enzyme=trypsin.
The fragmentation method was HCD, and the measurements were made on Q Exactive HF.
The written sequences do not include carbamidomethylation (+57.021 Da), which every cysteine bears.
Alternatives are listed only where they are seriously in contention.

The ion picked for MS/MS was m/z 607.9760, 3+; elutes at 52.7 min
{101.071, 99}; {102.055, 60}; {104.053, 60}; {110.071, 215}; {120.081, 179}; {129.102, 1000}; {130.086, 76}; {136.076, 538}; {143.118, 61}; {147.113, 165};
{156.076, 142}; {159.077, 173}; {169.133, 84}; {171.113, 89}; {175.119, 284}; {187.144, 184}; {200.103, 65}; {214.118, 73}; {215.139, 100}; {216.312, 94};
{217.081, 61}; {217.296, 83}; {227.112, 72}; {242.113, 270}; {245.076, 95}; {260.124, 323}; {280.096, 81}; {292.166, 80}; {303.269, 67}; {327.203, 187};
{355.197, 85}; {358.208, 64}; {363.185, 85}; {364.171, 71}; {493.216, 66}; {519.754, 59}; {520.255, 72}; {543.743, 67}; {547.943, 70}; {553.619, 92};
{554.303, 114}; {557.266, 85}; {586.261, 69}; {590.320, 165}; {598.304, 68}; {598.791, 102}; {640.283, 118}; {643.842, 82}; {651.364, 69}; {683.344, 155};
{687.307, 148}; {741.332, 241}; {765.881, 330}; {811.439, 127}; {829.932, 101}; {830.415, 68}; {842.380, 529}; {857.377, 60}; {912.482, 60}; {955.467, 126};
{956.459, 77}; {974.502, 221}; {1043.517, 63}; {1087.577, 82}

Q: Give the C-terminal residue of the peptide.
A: R (arginine).

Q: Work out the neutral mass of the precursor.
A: From (m/z − 1.00728) × 3 we get 1820.906 Da.

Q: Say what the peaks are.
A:
| m/z | ion |
|---|---|
| 175.12 | y1+ |
| 554.30 | y4+ |
| 683.34 | y5+ |
| 811.44 | y6+ |
| 974.50 | y7+ |
| 1087.58 | y8+ |
| 643.84 | y10++ |
| 765.88 | y12++ |
| 829.93 | y13++ |
| 553.62 | y13+++ |
| 292.17 | b2+ |
| 830.42 | b7-H2O+ |
| 101.07 | immonium Q |
| 102.06 | immonium E |
| 110.07 | immonium H |
| 136.08 | immonium Y |

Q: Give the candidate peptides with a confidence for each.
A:
1) YKDEAQLYKEEHLR | 0.99